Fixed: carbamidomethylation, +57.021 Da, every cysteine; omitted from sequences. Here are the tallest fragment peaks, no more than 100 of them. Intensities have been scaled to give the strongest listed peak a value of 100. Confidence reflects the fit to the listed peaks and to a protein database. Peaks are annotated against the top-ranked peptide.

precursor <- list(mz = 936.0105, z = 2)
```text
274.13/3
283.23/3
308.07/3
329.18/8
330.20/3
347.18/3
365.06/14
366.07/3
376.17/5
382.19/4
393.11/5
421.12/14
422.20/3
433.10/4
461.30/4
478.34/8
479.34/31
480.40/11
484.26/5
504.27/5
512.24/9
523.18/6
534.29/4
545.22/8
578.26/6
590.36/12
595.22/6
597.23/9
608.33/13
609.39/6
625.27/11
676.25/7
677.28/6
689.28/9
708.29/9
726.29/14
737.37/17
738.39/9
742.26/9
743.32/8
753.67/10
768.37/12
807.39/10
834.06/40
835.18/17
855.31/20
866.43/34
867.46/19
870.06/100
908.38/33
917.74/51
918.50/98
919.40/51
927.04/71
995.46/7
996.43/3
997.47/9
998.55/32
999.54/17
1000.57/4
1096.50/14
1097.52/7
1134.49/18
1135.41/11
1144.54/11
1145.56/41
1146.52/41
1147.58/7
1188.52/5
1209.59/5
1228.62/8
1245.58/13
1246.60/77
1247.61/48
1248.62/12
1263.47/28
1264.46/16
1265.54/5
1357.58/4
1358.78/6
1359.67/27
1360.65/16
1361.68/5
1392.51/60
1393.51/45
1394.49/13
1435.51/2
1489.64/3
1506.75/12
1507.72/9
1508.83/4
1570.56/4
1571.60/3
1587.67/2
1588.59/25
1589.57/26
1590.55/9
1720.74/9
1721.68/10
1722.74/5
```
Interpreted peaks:
y2: 283.23
b3: 365.06
b3 iso1: 366.07
y3: 382.19
y4-H2O: 461.30
y4: 479.34
y4 iso1: 480.40
b4: 512.24
y5-H2O: 590.36
a5: 597.23
y5: 608.33
y5 iso1: 609.39
b5: 625.27
b6-H2O: 708.29
b6: 726.29
y6: 737.37
y6 iso1: 738.39
y13^2+: 834.06
b7-H2O: 855.31
y7: 866.43
y7 iso1: 867.46
p-H2O^2+: 927.04
y8: 998.55
y8 iso1: 999.54
b9: 1134.49
b9 iso1: 1135.41
y9: 1145.56
y10-H2O: 1228.62
y10: 1246.60
y10 iso1: 1247.61
b10: 1263.47
b10 iso1: 1264.46
y11: 1359.67
y11 iso1: 1360.65
b11: 1392.51
b11 iso1: 1393.51
b12: 1489.64
y12: 1506.75
y12 iso1: 1507.72
b13-H2O: 1570.56
b13: 1588.59
b13 iso1: 1589.57
b14: 1720.74
b14 iso1: 1721.68
Peptide candidates:
  GFCFITFK[Label:2H(4)]EEEPVK[Label:2H(4)]K[Label:2H(4)] (high, 99%)
Modifications: a SILAC label on K8, a SILAC label on K14 and a SILAC label on K15
Monoisotopic mass: 1870.0088 Da
Intensity explained: 56%
Bonds covered: 13 of 14
Protein match: Heterogeneous nuclear ribonucleoprotein D0 (HNRNPD, Q14103)
Protein positions: 224-238
Precursor neutral mass: 1870.006 Da
Order not shown by the fragments: G1-F2

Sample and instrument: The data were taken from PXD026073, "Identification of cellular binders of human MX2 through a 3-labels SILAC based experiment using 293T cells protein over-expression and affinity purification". Derived from Homo sapiens. Recorded for this sample: strain: 293T; material: cell lysate; extract: streptavidin affinity purification. Proteins were subjected to digestion with trypsin. Tandem mass spectra were obtained on LTQ Orbitrap Velos. Expect fragment mass errors of up to 0.5 m/z.